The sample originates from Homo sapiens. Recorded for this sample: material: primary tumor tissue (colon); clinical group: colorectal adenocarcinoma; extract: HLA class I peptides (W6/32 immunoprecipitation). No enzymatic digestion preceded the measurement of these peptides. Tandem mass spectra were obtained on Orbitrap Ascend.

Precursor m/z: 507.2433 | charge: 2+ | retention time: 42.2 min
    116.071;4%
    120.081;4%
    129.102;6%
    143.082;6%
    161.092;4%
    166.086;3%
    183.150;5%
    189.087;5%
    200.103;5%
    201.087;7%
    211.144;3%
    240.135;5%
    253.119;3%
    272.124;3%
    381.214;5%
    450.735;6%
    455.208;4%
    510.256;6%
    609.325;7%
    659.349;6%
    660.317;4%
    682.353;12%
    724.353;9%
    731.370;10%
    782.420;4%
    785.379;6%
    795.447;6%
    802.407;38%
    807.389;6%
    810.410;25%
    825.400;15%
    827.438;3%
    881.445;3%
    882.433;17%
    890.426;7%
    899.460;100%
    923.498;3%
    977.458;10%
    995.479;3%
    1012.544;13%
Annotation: {"y1 +F": 166.086, "y2 +S": 253.119, "y3 +K": 381.214, "y4 +E": 510.256, "y5 +V": 609.325, "y6 +D": 724.353, "y7 +T": 825.400, "b2 +ST": 189.087, "y7-H2O": 807.389, "b3-H2O": 272.124, "a2": 161.092, "F immonium": 120.081}
Hits:
#1 STTDVEKSF | 0.99
PTMs: none; Formula: C43H68N10O18; Calculated monoisotopic mass: 1012.4713 Da; Error: +0.7 ppm; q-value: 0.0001; Protein match: Programmed cell death protein 4 (PDCD4, Q53EL6); Location: 232-240; Order not fixed by the main ion series: S1-T2